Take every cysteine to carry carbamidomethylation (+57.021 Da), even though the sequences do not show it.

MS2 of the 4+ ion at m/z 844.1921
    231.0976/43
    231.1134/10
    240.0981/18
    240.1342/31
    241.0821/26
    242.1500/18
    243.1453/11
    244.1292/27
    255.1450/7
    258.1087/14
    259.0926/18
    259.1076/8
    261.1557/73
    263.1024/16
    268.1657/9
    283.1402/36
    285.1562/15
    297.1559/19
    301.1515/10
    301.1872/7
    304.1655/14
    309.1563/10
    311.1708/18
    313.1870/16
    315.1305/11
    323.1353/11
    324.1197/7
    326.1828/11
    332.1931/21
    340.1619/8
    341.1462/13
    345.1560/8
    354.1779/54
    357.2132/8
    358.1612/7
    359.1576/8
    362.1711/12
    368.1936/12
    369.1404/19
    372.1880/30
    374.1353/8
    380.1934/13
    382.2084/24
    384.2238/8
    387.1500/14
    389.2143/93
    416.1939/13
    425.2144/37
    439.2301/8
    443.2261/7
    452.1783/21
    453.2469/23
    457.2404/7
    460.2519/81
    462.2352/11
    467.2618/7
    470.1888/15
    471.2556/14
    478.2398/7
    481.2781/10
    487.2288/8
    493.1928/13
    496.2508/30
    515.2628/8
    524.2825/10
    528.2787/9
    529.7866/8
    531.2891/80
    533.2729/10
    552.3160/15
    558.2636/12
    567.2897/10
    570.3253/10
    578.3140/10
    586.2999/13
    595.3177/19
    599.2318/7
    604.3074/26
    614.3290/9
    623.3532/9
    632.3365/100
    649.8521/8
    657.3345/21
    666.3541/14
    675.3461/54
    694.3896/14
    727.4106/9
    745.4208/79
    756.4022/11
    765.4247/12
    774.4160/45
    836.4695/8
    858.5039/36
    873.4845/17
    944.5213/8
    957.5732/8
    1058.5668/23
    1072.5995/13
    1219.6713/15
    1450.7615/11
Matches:
- FGVSAAAAVVAGGPAAAAVEEQTEFDVILTAAGANK 99%
Molecular formula: C149H237N39O50; Calculated mass: 3372.7201 Da; Error: +5.7 ppm; Explained intensity: 70%; Backbone bonds with an ion: 20 of 35; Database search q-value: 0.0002; Protein: Large ribosomal subunit protein bL12 (rplL, A0A191W0Z4); Protein positions: 31-66; Protein's organism: Vibrio anguillarum; Observed mass: 3372.739 Da; Order not shown by the fragments: F1-V3, S4-A5, P14-E24, N35-K36
Ion assignments:
mz,ion
231.0976,int. TE
240.0981,int. EQ-H2O
240.1342,int. PAA
241.0821,int. EE-H2O
242.1500,int. AAV
243.1453,y2-H2O
244.1292,y2-NH3
258.1087,int. EQ
259.0926,int. EE
261.1557,y2
263.1024,int. FD
283.1402,int. AGGP
285.1562,int. AAAA
297.1559,int. GPAA
301.1515,int. SAAA
304.1655,b3
311.1708,int. PAAA
313.1870,int. AAAV
332.1931,y3
341.1462,int. EQT-H2O
357.2132,int. LTAA
358.1612,int. VEE
359.1576,int. EQT
362.1711,int. FDV
369.1404,int. EEQ-H2O
372.1880,y4-NH3
382.2084,int. PAAAA
387.1500,int. EEQ
389.2143,y4
443.2261,y5-NH3
460.2519,y5
462.2352,b5
481.2781,int. PAAAAV
493.1928,int. TEFD
515.2628,b6-H2O
531.2891,y6
533.2729,b6
586.2999,b7-H2O
604.3074,b7
614.3290,y7-H2O
632.3365,y7
657.3345,b8-H2O
675.3461,b8
727.4106,y8-H2O
745.4208,y8
756.4022,b9-H2O
774.4160,b9
858.5039,y9
873.4845,b10
944.5213,b11
957.5732,y10
1058.5668,b13
1072.5995,y11
1219.6713,y12

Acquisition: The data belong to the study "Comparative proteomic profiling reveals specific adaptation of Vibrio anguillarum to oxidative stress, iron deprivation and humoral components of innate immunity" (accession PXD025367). Organism of origin: Vibrio anguillarum. Peptides were generated by digestion with trypsin. Data were collected with HCD fragmentation on Q Exactive.